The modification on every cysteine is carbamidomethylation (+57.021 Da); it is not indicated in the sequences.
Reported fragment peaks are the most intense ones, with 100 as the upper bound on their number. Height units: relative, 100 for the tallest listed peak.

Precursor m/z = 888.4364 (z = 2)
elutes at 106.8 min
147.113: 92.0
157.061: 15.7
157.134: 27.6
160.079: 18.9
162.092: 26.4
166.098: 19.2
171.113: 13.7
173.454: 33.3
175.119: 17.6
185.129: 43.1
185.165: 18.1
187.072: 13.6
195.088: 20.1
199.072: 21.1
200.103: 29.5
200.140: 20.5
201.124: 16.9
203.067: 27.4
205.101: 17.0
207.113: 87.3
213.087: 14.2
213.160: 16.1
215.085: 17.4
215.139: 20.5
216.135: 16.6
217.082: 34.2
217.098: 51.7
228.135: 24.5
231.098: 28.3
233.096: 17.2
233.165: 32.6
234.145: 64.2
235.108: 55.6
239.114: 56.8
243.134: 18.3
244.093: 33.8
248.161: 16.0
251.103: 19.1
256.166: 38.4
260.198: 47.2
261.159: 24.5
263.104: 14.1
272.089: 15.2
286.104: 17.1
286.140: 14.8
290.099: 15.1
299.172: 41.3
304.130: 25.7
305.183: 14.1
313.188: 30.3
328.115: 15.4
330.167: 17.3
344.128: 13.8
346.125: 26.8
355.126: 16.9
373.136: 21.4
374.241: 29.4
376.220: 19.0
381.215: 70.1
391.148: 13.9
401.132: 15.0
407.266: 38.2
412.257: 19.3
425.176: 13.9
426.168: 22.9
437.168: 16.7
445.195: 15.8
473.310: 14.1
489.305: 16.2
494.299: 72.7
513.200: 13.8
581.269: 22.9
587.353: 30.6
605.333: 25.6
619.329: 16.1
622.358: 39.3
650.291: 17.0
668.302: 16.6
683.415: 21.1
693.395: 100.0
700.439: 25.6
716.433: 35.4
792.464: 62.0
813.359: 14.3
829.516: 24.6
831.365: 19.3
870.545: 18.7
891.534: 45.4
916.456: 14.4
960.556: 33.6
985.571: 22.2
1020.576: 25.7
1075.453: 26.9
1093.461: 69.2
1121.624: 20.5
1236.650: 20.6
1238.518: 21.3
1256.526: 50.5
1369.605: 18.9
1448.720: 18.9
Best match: HTGEGVSYFDYIFIK
Assignment confidence: almost certain, 99%
Modifications: none | Elemental formula: C85H118N18O24 | Precursor error: +0.9 ppm | Protein match: SH3b domain-containing protein (HMPREF0397_0745, D5RC10) | Position in protein: 58-72 | Taxon: Fusobacterium nucleatum | Measured neutral mass: 1774.858 Da
Peak identities: 147.113 [y1]; 239.114 [b2]; 260.198 [y2]; 407.266 [y3]; 425.176 [b4]; 581.269 [b6]; 650.291 [b7-H2O]; 668.302 [b7]; 683.415 [y5]; 813.359 [b8-H2O]; 831.365 [b8]; 1075.453 [b10-H2O]; 1093.461 [b10]; 1238.518 [b11-H2O]; 1256.526 [b11]; 1369.605 [b12]

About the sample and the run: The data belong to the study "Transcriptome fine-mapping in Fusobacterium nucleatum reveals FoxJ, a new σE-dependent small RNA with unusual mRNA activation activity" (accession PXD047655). This sample is of Fusobacterium nucleatum subsp. nucleatum ATCC 23726 origin. Conditions of this sample: strain: ATCC 23726; material: cells; genome: NZ_CP028109.1. The protein sample was treated with trypsin for digestion. How were the spectra acquired? On Orbitrap Fusion, using HCD.